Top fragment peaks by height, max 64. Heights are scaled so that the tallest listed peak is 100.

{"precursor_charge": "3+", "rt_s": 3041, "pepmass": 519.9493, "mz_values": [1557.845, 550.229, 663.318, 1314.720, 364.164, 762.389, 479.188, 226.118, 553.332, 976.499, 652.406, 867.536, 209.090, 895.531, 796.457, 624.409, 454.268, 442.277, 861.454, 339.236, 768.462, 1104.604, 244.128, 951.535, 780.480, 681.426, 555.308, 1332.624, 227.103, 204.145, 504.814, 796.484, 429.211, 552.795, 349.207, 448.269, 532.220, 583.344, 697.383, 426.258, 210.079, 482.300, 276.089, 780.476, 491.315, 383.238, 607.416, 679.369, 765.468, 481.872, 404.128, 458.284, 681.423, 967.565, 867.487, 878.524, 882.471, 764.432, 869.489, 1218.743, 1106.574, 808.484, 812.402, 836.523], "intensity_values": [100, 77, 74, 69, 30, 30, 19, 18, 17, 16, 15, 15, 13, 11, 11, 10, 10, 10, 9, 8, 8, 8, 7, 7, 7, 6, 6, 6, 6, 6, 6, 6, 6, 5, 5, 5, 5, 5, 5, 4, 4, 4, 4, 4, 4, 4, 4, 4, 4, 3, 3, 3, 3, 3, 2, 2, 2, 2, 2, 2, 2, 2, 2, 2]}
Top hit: DKPLKDVVIADC[+57.0215]GK 99%
Formula: C67H116N18O22S; Mass error: +1.8 ppm; Protein: Peptidyl-prolyl cis-trans isomerase (ppib.L, Q7SZ26); Measured neutral mass: 1556.826 Da; Residues the ladder does not order: D1-K2, P3-L4, K5-D6, C12-K14
Peak identities: 364.16 (y(3)+), 479.19 (y(4)+), 550.23 (y(5)+), 663.32 (y(6)+), 762.39 (y(7)+), 861.45 (y(8)+), 552.80 (y(10)++), 1314.72 (y(12)+), 244.13 (b(2)+), 454.27 (b(4)+), 697.38 (b(6)+), 796.46 (b(7)+), 895.53 (b(8)+), 448.27 (b(8)++), 504.81 (b(9)++), 532.22 (y(5)-H2O+), 226.12 (b(2)-H2O+), 227.10 (b(2)-NH3+), 679.37 (b(6)-H2O+), 768.46 (a(7)+), 867.54 (a(8)+), 1557.85 (p+), 404.13 (int ADC[+57.0215]G), 652.41 (int PLKDVV)

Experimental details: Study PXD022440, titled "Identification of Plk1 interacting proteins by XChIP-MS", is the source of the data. Organism of origin: Xenopus laevis. Sample details: material: chromatin immunoprecipitate from sperm nuclei replicated in egg extract; extract: formaldehyde cross-linked chromatin immunoprecipitation, in-gel tryptic digest. enzyme=trypsin. Spectrometer: TripleTOF 4600.